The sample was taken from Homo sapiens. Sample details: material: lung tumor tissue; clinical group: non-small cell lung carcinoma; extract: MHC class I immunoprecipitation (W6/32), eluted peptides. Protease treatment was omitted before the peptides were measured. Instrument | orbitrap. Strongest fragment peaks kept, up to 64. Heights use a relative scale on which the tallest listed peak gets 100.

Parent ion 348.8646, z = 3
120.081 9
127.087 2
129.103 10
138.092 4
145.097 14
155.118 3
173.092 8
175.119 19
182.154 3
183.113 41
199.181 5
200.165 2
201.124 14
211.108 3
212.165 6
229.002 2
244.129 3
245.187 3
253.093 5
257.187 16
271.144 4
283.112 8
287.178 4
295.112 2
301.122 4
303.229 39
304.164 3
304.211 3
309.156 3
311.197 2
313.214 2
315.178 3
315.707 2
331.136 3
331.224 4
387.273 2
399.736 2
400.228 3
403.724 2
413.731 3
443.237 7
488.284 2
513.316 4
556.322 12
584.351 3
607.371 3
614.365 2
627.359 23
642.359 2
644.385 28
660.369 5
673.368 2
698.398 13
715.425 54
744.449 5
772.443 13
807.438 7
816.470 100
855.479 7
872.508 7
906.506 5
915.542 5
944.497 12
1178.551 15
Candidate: EVTAALRER (confidence 0.99)
Modifications: none
Formula: C43H77N15O15
Monoisotopic mass: 1043.5724 Da
Error: -0.4 ppm
Explained intensity: 52%
Bond coverage: 7 of 8
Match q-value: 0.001
From protein: Stromal interaction molecule 1 (STIM1, Q13586)
Peak identities:
y7	816.470
y6	715.425
y5	644.385
y5-NH3	627.359
y1	175.119
int. TA-CO	145.097
a2	201.124
y6-NH3	698.398
y4-NH3	556.322
int. TA	173.092
y3-NH3	443.237
y8	915.542
y4^2+	287.178
b2-H2O	211.108
y2	304.164
y7-NH3^2+	400.228
int. TAA	244.129
y7-H2O^2+	399.736